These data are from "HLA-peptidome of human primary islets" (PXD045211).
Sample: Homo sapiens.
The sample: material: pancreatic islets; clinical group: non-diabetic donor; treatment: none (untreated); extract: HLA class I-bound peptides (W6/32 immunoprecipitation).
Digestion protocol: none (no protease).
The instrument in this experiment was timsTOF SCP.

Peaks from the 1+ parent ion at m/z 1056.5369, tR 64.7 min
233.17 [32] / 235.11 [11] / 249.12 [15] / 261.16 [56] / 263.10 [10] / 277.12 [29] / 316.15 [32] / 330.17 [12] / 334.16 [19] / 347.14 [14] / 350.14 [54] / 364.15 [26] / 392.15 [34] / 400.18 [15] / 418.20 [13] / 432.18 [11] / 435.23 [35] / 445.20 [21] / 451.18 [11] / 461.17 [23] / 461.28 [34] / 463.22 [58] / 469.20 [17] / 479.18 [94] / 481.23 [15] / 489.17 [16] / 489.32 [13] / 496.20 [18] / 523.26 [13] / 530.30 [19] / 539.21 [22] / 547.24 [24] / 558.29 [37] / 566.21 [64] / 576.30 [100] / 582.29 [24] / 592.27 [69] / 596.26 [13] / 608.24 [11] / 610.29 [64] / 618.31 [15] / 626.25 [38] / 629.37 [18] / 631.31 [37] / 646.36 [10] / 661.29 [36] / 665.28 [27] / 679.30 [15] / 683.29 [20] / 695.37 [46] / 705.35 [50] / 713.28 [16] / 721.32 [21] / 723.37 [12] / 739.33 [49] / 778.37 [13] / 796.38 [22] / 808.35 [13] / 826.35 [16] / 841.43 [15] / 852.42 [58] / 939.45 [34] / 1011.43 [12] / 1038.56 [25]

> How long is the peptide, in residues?
Its length is 9 residues.

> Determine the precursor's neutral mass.
1055.530 Da [(m/z − 1.00728) × 1].

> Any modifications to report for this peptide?
No modifications to list.

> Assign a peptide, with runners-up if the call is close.
FIISDFESV - secure

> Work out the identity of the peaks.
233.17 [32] [a2] / 235.11 [11] [?] / 249.12 [15] [?] / 261.16 [56] [b2] / 263.10 [10] [?] / 277.12 [29] [?] / 316.15 [32] [y3-H2O] / 330.17 [12] [?] / 334.16 [19] [y3] / 347.14 [14] [?] / 350.14 [54] [SDF internal] / 364.15 [26] [FES internal] / 392.15 [34] [DFE internal] / 400.18 [15] [?] / 418.20 [13] [?] / 432.18 [11] [?] / 435.23 [35] [?] / 445.20 [21] [?] / 451.18 [11] [?] / 461.17 [23] [?] / 461.28 [34] [b4] / 463.22 [58] [y4-H2O] / 469.20 [17] [?] / 479.18 [94] [SDFE internal] / 481.23 [15] [y4] / 489.17 [16] [?] / 489.32 [13] [?] / 496.20 [18] [?] / 523.26 [13] [?] / 530.30 [19] [?] / 539.21 [22] [?] / 547.24 [24] [?] / 558.29 [37] [b5-H2O] / 566.21 [64] [?] / 576.30 [100] [b5] / 582.29 [24] [?] / 592.27 [69] [?] / 596.26 [13] [y5] / 608.24 [11] [?] / 610.29 [64] [?] / 618.31 [15] [?] / 626.25 [38] [?] / 629.37 [18] [?] / 631.31 [37] [?] / 646.36 [10] [?] / 661.29 [36] [?] / 665.28 [27] [y6-H2O] / 679.30 [15] [?] / 683.29 [20] [y6] / 695.37 [46] [?] / 705.35 [50] [b6-H2O] / 713.28 [16] [?] / 721.32 [21] [?] / 723.37 [12] [b6] / 739.33 [49] [?] / 778.37 [13] [y7-H2O] / 796.38 [22] [y7] / 808.35 [13] [?] / 826.35 [16] [?] / 841.43 [15] [?] / 852.42 [58] [b7] / 939.45 [34] [b8] / 1011.43 [12] [?] / 1038.56 [25] [?]

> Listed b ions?
b2, b4, b5, b6, b7 and b8.

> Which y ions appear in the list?
y3, y4, y5, y6 and y7.